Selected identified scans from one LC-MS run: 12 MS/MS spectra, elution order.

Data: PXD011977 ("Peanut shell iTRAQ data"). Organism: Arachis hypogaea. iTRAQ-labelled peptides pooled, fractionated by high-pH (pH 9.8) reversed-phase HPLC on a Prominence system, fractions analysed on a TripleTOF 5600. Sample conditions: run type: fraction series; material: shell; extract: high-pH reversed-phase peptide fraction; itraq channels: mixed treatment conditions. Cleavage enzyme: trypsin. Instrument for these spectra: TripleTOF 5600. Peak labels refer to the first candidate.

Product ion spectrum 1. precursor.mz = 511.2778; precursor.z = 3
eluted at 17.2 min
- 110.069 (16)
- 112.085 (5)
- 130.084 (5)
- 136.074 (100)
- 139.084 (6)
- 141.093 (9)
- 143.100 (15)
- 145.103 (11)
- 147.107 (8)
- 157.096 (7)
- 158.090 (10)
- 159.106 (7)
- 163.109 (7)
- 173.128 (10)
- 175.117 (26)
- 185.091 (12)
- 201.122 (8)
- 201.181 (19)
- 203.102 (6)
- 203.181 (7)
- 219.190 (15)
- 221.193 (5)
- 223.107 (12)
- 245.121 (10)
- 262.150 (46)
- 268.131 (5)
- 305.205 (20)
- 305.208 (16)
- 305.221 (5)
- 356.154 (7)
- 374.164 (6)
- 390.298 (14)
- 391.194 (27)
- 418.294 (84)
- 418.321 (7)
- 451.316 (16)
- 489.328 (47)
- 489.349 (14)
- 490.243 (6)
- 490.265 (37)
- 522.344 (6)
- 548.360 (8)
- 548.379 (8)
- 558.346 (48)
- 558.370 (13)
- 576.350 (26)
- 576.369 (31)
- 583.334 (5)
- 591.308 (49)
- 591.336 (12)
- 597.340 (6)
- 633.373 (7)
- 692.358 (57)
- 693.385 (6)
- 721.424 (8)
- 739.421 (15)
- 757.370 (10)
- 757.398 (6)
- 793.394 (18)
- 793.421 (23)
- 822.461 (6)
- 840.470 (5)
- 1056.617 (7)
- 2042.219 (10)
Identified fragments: y1 +R at 175.117, y2 +S at 262.150, y3 +E at 391.194, y4 +V at 490.265, y5 +T at 591.308, y6 +T at 692.358, y7 +T at 793.394, b1 +(itraq8)-L at 418.294, b2 +A at 489.328, b3 +S at 576.369, b4 +Y at 739.421, b5 +T at 840.470, y1-NH3 at 158.090, y2-NH3 at 245.121, y3-NH3 at 374.164, b3-H2O at 558.346, b4-H2O at 721.424, b5-H2O at 822.461, a1 at 390.298, a3 at 548.379, int. TV-CO at 173.128, int. TT-H2O at 185.091, int. TV at 201.122, int. TT at 203.102, immonium R-NH3 at 112.085, immonium Y at 136.074
Interpretation: (itraq8)-LASYTTTVESR - 0.99
Theoretical neutral mass: 1530.8196 Da; Residues the ladder does not order: none

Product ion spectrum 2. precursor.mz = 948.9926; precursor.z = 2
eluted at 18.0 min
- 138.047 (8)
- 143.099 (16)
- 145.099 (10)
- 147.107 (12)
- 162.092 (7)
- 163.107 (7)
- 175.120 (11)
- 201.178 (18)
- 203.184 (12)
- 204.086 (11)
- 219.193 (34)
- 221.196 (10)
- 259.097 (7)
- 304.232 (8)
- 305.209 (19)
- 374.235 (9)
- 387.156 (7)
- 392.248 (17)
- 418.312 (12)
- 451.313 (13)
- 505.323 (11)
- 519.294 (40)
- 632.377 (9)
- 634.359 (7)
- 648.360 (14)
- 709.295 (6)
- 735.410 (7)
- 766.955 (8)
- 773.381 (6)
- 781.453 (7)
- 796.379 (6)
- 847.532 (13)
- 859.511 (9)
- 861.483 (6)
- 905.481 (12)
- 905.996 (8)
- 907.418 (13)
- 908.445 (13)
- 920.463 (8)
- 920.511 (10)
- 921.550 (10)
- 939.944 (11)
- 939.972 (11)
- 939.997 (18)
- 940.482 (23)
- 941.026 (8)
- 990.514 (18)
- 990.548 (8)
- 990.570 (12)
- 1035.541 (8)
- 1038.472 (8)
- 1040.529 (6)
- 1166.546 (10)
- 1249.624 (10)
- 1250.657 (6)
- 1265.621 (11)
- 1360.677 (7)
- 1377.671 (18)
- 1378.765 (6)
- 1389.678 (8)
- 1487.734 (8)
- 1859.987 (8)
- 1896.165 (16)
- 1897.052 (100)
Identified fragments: y1 +R at 175.120, y5 at 519.294, y6 +I at 632.377, y8 +QV at 859.511, y9 +M at 990.548, y12 +SGD at 1249.624, y13 +Q at 1377.671, b1 +(itraq8)-S at 392.248, b3 +QQ at 648.360, b4 +S at 735.410, b7 +GDM at 1038.472, b8 +Q at 1166.546, b9 +V at 1265.621, y14-H2O at 1487.734, b10-H2O at 1360.677, parent-H2O^2 at 939.997, parent-NH3^2 at 940.482
Interpretation: (itraq8)-SQQSGDMQVIGSLSR - 0.99
Theoretical neutral mass: 1895.9678 Da; Residues the ladder does not order: G5-D6, G11-S14

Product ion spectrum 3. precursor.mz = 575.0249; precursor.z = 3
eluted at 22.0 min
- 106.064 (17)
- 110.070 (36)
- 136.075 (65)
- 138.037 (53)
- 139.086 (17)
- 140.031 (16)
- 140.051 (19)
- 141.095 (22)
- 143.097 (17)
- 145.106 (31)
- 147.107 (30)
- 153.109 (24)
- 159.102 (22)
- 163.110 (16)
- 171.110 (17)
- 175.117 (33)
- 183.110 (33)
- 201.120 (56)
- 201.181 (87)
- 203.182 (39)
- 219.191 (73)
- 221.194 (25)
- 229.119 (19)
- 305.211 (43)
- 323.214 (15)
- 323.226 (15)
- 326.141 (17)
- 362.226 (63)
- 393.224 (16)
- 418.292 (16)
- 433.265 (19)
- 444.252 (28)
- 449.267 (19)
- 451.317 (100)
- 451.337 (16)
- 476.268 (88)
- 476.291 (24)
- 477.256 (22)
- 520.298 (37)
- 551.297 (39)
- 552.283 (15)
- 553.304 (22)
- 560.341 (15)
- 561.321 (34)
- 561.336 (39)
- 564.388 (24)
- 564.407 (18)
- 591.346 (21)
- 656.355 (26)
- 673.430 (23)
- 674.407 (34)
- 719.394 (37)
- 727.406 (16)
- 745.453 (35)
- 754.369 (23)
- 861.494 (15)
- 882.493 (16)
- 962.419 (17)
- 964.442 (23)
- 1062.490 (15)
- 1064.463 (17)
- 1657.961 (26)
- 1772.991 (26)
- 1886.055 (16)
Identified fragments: y1 +K(itraq8) at 451.317, y2 +L at 564.407, b1 +(itraq8)-Q at 433.265, b2 +Q at 561.336, b3 +L at 674.407, b4 +A at 745.453, cleaved tag at 305.211
Interpretation: (itraq8)-QQLAVTDVLK(itraq8) - 0.90
Theoretical neutral mass: 1722.0501 Da; Residues the ladder does not order: V5-V8

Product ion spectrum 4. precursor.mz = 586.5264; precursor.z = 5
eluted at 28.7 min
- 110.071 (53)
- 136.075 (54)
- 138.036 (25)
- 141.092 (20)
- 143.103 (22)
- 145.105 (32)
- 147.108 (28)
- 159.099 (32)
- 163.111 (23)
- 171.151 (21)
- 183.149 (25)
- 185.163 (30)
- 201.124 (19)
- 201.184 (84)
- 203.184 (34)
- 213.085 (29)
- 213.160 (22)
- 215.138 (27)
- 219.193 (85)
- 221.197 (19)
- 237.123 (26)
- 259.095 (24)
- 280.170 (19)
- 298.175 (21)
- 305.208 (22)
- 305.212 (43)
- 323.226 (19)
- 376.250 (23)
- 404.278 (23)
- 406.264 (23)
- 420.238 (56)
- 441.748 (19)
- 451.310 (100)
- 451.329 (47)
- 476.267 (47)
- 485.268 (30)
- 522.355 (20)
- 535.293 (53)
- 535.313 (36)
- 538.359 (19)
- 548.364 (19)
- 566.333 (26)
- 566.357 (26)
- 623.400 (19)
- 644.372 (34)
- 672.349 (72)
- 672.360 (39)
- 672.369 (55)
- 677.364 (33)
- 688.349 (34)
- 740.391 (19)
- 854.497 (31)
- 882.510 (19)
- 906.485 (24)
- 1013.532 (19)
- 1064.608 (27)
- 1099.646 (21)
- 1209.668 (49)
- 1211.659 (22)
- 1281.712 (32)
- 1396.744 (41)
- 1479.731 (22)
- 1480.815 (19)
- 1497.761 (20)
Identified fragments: y1 +K(itraq8) at 451.310, y5 at 906.485, b1 +(itraq8)-T at 406.264, b2 +E at 535.293, b3 +H at 672.360, b5 +PI at 882.510, b5^2 at 441.748, b6^2 +S at 485.268, b9 +LQA at 1281.712, b10 +D at 1396.744, b11 +T at 1497.761, y3-NH3 at 677.364, b6-H2O^2 at 476.267, b7-H2O at 1064.608, b11-H2O^2 at 740.391, a3 at 644.372, a5 at 854.497, int. PIS at 298.175, immonium H at 110.071, cleaved tag at 305.212
Interpretation: (itraq8)-TEHPISLQADTLVVLTPDQDK(itraq8) - 0.99
Theoretical neutral mass: 2927.6065 Da; Residues the ladder does not order: P4-I5, L7-A9, L12-T16, P17-D20

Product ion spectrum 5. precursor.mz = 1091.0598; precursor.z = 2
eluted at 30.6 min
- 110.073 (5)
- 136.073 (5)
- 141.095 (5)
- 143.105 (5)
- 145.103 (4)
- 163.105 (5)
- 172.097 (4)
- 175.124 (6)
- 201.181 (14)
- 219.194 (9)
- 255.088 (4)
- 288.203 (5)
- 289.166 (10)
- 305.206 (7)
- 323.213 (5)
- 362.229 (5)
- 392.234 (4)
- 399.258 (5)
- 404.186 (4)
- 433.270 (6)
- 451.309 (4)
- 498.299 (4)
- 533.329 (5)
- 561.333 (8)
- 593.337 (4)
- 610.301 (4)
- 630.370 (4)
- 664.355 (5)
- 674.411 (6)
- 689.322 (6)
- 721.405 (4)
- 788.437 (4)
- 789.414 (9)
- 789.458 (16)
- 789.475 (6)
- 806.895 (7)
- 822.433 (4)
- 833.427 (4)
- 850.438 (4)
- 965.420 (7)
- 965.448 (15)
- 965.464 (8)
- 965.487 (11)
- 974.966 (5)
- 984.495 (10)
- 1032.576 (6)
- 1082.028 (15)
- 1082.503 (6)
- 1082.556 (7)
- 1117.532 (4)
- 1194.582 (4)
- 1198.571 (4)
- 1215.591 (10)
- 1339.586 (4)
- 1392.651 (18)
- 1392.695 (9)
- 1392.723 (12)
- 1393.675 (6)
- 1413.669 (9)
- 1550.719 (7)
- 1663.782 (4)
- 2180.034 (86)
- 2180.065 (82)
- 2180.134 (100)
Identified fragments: y2 +NR at 289.166, y3 +D at 404.186, y6 +GLD at 689.322, y11 at 1194.582, y13 +PT at 1392.695, b1 +(itraq8)-G at 362.229, b2 +A at 433.270, b3 +Q at 561.333, b4 +L at 674.411, a3 at 533.329, parent-NH3^2 at 1082.556
Interpretation: (itraq8)-GAQLDPTGSTFLGLDDNR - 0.90
Theoretical neutral mass: 2180.1016 Da; Residues the ladder does not order: P6-T7, G8-L12, G13-D15, N17-R18

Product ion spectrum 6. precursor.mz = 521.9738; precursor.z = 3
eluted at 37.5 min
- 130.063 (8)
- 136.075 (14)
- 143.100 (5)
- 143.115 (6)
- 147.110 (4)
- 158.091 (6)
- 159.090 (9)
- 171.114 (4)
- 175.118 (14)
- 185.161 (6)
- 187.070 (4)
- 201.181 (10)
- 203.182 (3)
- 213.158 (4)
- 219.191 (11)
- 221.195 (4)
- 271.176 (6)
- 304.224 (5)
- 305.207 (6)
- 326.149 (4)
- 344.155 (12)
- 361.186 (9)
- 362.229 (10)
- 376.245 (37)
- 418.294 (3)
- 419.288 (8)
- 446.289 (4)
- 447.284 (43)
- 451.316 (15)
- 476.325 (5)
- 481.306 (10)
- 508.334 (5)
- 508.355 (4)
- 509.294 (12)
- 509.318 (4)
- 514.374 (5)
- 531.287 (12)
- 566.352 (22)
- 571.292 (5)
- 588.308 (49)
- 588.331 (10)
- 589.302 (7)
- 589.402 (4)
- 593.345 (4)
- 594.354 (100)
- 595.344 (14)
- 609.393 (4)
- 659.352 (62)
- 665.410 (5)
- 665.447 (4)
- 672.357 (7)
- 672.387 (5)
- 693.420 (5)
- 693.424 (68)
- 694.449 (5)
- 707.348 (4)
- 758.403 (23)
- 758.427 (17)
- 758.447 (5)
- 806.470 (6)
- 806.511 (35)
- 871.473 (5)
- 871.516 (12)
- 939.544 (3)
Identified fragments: y1 +R at 175.118, y3 +GE at 361.186, y5 +GL at 531.287, y6 +G at 588.308, y7 +A at 659.352, y8 +V at 758.427, y9 +L at 871.516, b1 +(itraq8)-A at 376.245, b2 +A at 447.284, b3 +F at 594.354, b4 +V at 693.424, b5 +L at 806.511, y1-NH3 at 158.091, y3-NH3 at 344.155, y6-NH3 at 571.292, a2 at 419.288, a3 at 566.352, int. VA at 171.114, int. GE at 187.070, int. VL at 213.158
Interpretation: (itraq8)-AAFVLVAGGLGER - 0.99
Theoretical neutral mass: 1562.9087 Da; Residues the ladder does not order: G9-L10, G11-E12

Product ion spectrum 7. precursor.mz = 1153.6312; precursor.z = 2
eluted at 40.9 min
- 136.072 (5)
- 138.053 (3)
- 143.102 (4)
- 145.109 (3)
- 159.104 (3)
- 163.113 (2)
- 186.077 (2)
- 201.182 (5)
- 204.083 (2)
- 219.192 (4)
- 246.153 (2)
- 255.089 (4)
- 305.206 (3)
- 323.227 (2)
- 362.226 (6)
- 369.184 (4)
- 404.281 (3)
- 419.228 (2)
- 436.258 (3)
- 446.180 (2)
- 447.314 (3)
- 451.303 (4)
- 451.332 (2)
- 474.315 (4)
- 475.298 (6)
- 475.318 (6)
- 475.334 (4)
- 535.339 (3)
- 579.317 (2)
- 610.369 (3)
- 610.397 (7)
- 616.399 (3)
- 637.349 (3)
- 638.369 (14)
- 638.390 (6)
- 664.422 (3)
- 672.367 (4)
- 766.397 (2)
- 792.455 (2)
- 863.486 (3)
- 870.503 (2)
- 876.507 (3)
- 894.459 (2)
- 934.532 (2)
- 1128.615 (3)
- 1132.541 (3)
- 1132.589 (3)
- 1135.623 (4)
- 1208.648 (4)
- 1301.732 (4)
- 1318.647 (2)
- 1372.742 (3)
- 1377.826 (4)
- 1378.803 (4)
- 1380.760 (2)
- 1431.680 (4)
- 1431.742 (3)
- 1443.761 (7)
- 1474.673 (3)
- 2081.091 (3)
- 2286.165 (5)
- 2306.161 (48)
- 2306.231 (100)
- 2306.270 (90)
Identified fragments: y8 at 870.503, y14 at 1372.742, y15 +A at 1443.761, b2 +(itraq8)-GL at 475.318, b3 +Y at 638.390, b5 +PG at 792.455, b6 +A at 863.486, b7 +A at 934.532, a3 at 610.397, parent at 2306.270
Interpretation: (itraq8)-GLYPGAAAGAATMAGVQQLVR - 0.90
Theoretical neutral mass: 2305.2519 Da; Residues the ladder does not order: G1-L2, P4-G5, A8-M13, A14-R21

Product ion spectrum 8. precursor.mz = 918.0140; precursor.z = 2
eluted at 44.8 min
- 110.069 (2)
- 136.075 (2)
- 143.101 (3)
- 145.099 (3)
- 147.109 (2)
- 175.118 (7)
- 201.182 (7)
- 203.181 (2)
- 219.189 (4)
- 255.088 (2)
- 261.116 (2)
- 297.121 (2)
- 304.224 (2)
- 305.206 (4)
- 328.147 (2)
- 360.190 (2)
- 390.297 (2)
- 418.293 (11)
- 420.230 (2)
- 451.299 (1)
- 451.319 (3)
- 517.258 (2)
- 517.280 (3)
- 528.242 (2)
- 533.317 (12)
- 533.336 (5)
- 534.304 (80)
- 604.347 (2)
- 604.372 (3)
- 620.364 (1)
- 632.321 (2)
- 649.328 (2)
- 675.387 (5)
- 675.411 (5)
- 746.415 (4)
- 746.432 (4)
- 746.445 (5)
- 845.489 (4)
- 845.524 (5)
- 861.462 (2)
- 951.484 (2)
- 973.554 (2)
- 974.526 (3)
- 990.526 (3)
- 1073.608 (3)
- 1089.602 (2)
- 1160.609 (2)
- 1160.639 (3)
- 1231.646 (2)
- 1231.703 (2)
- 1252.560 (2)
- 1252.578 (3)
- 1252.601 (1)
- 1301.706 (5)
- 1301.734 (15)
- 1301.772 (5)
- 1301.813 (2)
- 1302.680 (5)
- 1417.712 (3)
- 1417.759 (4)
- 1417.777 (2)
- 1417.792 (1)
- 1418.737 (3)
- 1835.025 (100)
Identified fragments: y1 +R at 175.118, y4 +PYV at 534.304, y5 +D at 649.328, y7 +VL at 861.462, y8 +E at 990.526, y9 +V at 1089.602, y10 +A at 1160.639, y11 +A at 1231.646, y12 +A at 1302.680, y13 +D at 1417.712, b1 +(itraq8)-I at 418.293, b2 +D at 533.317, b3 +A at 604.372, b4 +A at 675.387, b5 +A at 746.432, b6 +V at 845.489, b7 +E at 974.526, b8 +V at 1073.608, b10 +LD at 1301.734, y3-NH3 at 420.230, y4-NH3 at 517.280, a1 at 390.297, int. PYV at 360.190, immonium Y at 136.075
Interpretation: (itraq8)-IDAAAVEVLDPYVR - 0.99
Theoretical neutral mass: 1834.0143 Da; Residues the ladder does not order: P11-V13

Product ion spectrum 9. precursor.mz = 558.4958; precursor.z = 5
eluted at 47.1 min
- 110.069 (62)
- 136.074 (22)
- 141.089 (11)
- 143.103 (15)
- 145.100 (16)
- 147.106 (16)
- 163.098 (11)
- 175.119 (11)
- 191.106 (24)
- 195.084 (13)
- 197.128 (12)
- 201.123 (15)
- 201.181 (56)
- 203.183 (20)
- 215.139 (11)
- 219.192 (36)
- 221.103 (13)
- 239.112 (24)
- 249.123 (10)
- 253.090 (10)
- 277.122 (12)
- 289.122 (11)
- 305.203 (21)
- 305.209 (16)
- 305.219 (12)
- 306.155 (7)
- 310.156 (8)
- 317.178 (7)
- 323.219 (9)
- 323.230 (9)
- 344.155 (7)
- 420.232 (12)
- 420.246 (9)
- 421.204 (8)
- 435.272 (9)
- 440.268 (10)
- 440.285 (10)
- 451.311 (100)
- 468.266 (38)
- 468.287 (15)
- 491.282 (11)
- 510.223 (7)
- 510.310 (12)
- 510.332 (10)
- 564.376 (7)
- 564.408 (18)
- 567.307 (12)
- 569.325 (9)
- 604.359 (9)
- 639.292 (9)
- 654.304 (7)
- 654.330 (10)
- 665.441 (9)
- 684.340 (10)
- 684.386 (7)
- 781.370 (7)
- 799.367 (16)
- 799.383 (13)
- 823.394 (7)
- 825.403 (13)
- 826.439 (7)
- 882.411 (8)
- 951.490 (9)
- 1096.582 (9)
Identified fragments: y1 +K(itraq8) at 451.311, y2 +L at 564.408, y3 +T at 665.441, b1 +(itraq8)-Y at 468.266, b2 +T at 569.325, b3 +D at 684.340, b4 +D at 799.383, b4-H2O at 781.370, b5-CH4SO at 882.411, a1 at 440.285, immonium H at 110.069, immonium Y at 136.074, cleaved tag at 305.209
Interpretation: (itraq8)-YTDDM(ox)ELDDAVHTAILTLK(itraq8) - 0.90
Theoretical neutral mass: 2787.4462 Da; Residues the ladder does not order: M5-L16

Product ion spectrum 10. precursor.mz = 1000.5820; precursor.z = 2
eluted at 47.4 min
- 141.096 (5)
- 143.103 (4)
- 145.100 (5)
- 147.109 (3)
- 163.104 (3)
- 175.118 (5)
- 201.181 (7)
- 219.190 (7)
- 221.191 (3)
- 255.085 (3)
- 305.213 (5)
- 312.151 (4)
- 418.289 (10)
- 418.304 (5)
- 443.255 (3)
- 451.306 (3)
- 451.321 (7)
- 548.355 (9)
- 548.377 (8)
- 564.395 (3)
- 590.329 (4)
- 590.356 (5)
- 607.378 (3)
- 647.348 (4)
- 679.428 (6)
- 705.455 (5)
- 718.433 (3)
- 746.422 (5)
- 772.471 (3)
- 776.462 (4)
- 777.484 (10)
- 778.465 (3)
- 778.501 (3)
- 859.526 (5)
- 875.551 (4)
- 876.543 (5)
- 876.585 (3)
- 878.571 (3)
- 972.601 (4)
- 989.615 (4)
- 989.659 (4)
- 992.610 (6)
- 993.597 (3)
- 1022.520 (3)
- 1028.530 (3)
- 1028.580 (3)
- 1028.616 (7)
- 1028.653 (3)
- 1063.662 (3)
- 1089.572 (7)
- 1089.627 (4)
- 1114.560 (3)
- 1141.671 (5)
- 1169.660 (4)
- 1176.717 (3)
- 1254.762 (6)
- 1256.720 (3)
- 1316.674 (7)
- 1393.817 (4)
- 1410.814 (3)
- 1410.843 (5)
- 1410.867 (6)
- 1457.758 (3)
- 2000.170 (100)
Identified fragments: y1 +R at 175.118, y7 at 772.471, y11 at 1028.580, y12 +I at 1141.671, y13 +L at 1254.762, y15 +GV at 1410.843, b1 +(itraq8)-I at 418.304, b3 +GD at 590.356, b5 +GV at 746.422, b6 +L at 859.526, b7 +I at 972.601, y15-NH3 at 1393.817, cleaved tag at 305.213
Interpretation: (itraq8)-IGDGVLIGAGATILGNVR - 0.90
Theoretical neutral mass: 1999.1733 Da; Residues the ladder does not order: G2-D3, G4-V5, G8-A11, T12-V17

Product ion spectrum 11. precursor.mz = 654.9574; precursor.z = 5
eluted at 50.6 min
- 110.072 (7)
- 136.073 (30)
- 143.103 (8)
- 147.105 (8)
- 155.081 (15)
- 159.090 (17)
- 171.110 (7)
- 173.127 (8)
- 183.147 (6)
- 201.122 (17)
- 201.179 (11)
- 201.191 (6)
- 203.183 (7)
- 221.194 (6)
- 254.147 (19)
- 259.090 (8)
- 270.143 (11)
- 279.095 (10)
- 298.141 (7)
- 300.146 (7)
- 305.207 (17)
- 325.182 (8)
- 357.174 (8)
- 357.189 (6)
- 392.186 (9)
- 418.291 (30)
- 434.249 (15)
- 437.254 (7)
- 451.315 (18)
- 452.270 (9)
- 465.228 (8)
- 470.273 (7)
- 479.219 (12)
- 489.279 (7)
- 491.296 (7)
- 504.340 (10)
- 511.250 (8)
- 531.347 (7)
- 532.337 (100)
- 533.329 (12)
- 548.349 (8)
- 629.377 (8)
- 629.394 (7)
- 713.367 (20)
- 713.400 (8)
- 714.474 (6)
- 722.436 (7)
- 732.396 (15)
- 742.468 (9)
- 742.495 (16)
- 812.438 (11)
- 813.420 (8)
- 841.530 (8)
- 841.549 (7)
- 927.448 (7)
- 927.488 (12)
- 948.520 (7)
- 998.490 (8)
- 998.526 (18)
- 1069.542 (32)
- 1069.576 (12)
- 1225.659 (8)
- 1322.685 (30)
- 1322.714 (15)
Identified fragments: y4 at 489.279, y6 +SH at 713.367, y6^2 at 357.189, y7 +V at 812.438, y8 +D at 927.448, y9 +A at 998.490, y10 +A at 1069.542, y13 +PGV at 1322.685, b1 +(itraq8)-L at 418.291, b2 +N at 532.337, b3 +P at 629.394, b4 +L at 742.468, b5 +V at 841.549, a2 at 504.340, int. PGVAAD at 511.250, immonium H at 110.072, immonium Y at 136.073
Interpretation: (itraq8)-LNPLVSSLSLYDIAGTPGVAADVSHVNTR - 0.90
Theoretical neutral mass: 3269.7563 Da; Residues the ladder does not order: S6-T16, P17-V19, S24-H25, V26-R29

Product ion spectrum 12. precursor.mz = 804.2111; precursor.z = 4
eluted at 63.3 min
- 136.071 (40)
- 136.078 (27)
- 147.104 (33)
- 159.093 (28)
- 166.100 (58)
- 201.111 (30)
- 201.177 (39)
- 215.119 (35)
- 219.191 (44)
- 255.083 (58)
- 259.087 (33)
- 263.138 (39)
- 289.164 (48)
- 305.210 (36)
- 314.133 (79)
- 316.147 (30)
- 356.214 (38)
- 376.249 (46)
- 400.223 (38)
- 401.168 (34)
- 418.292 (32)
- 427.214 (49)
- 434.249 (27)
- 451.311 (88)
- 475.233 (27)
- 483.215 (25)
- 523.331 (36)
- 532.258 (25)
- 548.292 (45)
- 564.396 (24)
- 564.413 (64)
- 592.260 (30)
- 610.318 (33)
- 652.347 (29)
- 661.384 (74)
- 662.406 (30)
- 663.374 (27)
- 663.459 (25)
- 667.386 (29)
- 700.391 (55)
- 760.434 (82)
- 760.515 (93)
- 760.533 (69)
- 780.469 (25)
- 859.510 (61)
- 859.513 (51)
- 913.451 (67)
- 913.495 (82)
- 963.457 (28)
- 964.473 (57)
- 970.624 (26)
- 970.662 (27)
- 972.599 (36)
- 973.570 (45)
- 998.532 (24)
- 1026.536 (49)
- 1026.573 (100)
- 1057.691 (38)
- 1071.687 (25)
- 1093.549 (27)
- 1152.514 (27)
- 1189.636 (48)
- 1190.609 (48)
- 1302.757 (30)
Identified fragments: y1 +K(itraq8) at 451.311, y2 +L at 564.396, y3 +V at 663.459, y4 +P at 760.515, y6 +PL at 970.662, y7 +S at 1057.691, b1 +(itraq8)-A at 376.249, b7 at 1026.573, b8 +Y at 1189.636, immonium Y at 136.078, cleaved tag at 305.210
Interpretation: (itraq8)-AFFEGGIYLPTDIISDISPLPVLK(itraq8) - 0.90
Theoretical neutral mass: 3212.8198 Da; Residues the ladder does not order: F2-I7, L9-I17, P19-L20